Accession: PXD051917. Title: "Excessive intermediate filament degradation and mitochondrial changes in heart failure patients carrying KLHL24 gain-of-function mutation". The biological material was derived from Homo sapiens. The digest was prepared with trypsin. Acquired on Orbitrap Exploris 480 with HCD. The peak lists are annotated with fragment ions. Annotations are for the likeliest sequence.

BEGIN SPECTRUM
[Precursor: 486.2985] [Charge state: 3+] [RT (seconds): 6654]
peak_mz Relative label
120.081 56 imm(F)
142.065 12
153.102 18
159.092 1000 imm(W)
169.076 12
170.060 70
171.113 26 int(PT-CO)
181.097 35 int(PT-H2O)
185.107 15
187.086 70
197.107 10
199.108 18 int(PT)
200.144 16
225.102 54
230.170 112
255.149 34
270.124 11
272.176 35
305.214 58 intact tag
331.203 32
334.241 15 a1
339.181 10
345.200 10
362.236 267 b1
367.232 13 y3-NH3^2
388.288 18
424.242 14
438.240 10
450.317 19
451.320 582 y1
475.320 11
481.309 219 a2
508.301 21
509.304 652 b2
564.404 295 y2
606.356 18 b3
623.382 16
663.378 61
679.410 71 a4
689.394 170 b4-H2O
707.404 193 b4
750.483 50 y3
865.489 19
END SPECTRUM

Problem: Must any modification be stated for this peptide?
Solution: Yes, as follows: a TMTpro tag on the N-terminus and a TMTpro tag on K7.

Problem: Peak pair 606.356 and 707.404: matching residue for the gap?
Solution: The spacing comes out at 101.048. That corresponds to threonine (T), residue mass 101.048.

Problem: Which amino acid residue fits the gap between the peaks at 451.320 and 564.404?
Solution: The residue mass of leucine or isoleucine (L/I) is 113.084, which matches the gap of 113.084.

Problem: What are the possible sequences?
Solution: [TMTpro]-GFPTWLK[TMTpro]
Assignment confidence: high

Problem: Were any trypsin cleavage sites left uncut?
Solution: No missed cleavages.

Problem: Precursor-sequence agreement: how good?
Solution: The calculated m/z comes out at 486.2984, for an error of +0.1 ppm.

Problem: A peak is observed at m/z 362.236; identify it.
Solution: At m/z 362.236 the ion is b1, which denotes the first residue (G), charge 1+.

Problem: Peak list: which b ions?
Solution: b1, b2, b3 and b4.